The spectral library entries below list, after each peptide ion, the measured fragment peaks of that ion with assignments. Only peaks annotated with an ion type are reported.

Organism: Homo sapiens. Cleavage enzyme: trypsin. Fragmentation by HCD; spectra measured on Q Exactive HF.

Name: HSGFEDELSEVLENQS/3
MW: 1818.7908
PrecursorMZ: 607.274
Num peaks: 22
120.081 43 immonium F
216.098 20 y2-18
217.082 55 y2-17
225.099 28 b2
316.150 18 int(SEV)
330.142 11 y3-18
331.125 23 y3-17
348.151 13 y3
357.177 11 int(LEN)
429.189 19 b4
558.232 20 b5
655.246 12 b6-18
673.256 48 b6
774.305 16 a7
784.291 15 b7-18
802.300 100 b7
915.384 16 b8
984.406 17 b9-18
1113.443 15 b10-18
1131.462 21 b10
1212.508 10 b11-18
1230.526 12 b11
How sure: 0.99

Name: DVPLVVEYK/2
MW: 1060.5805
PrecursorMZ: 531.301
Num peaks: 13
129.102 100 y1-18
130.087 13 y1-17
136.076 55 immonium Y
147.113 20 y1
187.108 99 a2
215.103 14 b2
310.176 51 y2
421.209 11 y3-18
439.220 13 y3
538.286 22 y4
637.356 40 y5
750.440 28 y6
847.491 29 y7
How sure: 0.99

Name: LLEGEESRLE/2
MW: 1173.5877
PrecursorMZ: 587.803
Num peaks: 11
130.050 10 y1-18
199.181 100 a2
227.176 44 b2
243.134 9 y2-18
504.280 19 y4
514.273 14 b9(2+)
633.321 17 y5
801.373 12 y7-18
819.387 66 y7
930.414 14 y8-18
948.427 86 y8
How sure: 0.99